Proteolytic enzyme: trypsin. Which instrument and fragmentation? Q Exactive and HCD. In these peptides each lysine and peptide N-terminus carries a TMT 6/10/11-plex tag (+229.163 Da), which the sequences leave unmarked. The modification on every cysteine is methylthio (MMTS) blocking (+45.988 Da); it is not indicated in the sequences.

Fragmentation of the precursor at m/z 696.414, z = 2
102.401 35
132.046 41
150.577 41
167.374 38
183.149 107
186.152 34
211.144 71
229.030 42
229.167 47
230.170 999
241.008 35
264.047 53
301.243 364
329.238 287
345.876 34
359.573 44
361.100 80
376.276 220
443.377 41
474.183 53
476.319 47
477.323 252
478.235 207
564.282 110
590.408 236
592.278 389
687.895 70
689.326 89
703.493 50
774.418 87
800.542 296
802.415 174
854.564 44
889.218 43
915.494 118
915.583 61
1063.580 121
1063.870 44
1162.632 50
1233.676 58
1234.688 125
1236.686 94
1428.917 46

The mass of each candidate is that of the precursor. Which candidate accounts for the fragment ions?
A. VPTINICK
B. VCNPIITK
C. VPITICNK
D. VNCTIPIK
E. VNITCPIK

B fits best. Counting the matched b and y ions gives 3 for A, 12 for B, 3 for C, 5 for D and 3 for E.

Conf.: 0.99
Identified fragments: {"376.276": "y1 +K", "477.323": "y2 +T", "590.408": "y3 +I", "703.493": "y4 +I", "800.542": "y5 +P", "1063.580": "y7 +CN", "329.238": "b1 +V", "478.235": "b2 +C", "592.278": "b3 +N", "689.326": "b4 +P", "802.415": "b5 +I", "915.494": "b6 +I", "301.243": "a1", "564.282": "a3", "774.418": "a5", "687.895": "precursor-NH3²⁺", "183.149": "internal PI-CO", "211.144": "internal PI", "264.047": "internal CN", "361.100": "internal CNP", "474.183": "internal CNPI", "230.170": "intact tag"}